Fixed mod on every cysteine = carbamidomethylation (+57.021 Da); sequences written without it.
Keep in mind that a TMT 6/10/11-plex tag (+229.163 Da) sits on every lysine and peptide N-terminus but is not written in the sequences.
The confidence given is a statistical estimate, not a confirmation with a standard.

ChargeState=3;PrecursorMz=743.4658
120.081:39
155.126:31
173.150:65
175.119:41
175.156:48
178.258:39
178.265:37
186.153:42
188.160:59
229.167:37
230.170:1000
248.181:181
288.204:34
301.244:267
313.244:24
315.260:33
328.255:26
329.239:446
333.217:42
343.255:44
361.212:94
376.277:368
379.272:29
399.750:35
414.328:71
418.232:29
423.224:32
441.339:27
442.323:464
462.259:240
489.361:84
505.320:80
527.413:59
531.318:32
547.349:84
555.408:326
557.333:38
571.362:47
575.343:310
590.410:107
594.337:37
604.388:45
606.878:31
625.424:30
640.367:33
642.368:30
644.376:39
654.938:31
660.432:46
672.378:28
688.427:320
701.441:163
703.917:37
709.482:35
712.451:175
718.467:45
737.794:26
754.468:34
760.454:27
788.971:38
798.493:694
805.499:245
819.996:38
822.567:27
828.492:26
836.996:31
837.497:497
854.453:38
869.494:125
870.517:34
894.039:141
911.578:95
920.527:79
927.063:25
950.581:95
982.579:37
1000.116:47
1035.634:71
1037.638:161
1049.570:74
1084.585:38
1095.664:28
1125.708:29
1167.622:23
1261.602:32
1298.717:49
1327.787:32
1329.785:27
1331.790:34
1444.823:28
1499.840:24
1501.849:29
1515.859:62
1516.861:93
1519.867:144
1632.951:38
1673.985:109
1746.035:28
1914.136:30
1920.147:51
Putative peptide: VILPGLKEDSQTLK
Conf.: confident, 99%
Elemental formula: C93[13C]12H181N20[15N]3O28
Monoisotopic mass: 2227.3760 Da
Precursor error: -0.2 ppm
Cleavages seen: 13 of 13
Order not shown by the fragments: none
Fragment assignments:
ion	m/z
whole tag	230.170
y11(2+)	837.497
b2	442.323
b1	329.239
y1	376.277
b3	555.408
a1	301.244
y5	805.499
b9(2+)	712.451
y4-17	701.441
y12(2+)	894.039
int. PGLKED	869.494
y11	1673.985
y3	590.410
y13(2+)	950.581
y2	489.361
y6	920.527
y7	1049.570
a2	414.328
a3	527.413
y4	718.467
y10(2+)	788.971
b11(2+)	819.996
y8(2+)	703.917
b5	709.482
int. PGLKE	754.468
b12(2+)	870.517
b8(2+)	654.938
int. PGLK	625.424
b6	822.567
y9(2+)	760.454
y11-18(2+)	828.492
precursor-17(3+)	737.794
b13(2+)	927.063

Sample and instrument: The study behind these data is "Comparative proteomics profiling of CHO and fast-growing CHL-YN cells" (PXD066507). Sample organism: Cricetulus griseus. RIPA lysis, DTT/iodoacetamide, SP3 cleanup, on-bead trypsin digestion, TMT10plex labelling, pooling, basic reversed-phase fractionation into 24 fractions; nanoLC C18 90 min gradient, Orbitrap Fusion Lumos, data-dependent top-15 HCD MS2. Recorded for this sample: tmt channels: CHO-K1-IgG cells, CHL-YN-IgG cells, lung tissue (triplicates); fraction: 24. Protein digestion was performed with trypsin. Spectra were recorded on Orbitrap Fusion Lumos using HCD fragmentation.